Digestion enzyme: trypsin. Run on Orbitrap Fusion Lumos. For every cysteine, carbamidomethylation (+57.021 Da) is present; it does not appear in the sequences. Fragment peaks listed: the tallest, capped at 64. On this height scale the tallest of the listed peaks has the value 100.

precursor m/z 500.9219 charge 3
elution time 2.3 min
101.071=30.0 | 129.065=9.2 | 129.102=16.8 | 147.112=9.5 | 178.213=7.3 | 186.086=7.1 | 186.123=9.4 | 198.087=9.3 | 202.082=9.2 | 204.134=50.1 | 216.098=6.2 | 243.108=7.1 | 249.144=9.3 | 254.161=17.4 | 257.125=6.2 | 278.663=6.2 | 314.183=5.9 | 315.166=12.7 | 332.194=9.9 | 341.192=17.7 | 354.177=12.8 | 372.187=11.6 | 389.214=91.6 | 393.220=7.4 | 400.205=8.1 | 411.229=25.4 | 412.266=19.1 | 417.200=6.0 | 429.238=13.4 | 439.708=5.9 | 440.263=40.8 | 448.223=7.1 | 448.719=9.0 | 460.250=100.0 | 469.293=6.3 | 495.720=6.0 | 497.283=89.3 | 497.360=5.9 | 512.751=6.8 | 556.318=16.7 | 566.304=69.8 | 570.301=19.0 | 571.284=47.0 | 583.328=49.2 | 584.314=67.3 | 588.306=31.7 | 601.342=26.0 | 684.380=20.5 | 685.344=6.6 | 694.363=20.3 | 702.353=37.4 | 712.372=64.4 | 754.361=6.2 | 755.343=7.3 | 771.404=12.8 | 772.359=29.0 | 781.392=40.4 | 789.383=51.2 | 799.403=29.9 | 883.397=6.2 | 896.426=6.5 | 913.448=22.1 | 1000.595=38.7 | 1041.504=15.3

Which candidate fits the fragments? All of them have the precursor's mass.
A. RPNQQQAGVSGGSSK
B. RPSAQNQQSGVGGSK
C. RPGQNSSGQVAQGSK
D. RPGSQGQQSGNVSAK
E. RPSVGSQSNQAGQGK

Candidate E. b and y ion matches: 2 for A, 3 for B, 2 for C, 2 for D and 19 for E.

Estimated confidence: confident
Interpreted peaks: 101.071: Imm-Q; 129.065: internal AG; 129.102: y1-H2O; 147.112: y1; 186.086: internal GQ; 186.123: y2-H2O; 198.087: internal SQ-H2O; 202.082: internal SN; 204.134: y2; 216.098: internal SQ; 243.108: internal NQ; 249.144: b5²⁺; 254.161: b2; 257.125: internal QAG; 314.183: y3-H2O; 315.166: y3-NH3; 332.194: y3; 341.192: b3; 372.187: y4-NH3; 389.214: y4; 400.205: b8²⁺; 412.266: a4; 440.263: b4; 448.223: b9-H2O²⁺; 460.250: y5; 497.283: b5; 556.318: a6; 566.304: b6-H2O; 571.284: y6-NH3; 584.314: b6; 588.306: y6; 684.380: a7; 694.363: b7-H2O; 702.353: y7; 712.372: b7; 771.404: a8; 772.359: y8-NH3; 781.392: b8-H2O; 789.383: y8; 799.403: b8; 896.426: b9-NH3; 913.448: b9; 1041.504: b10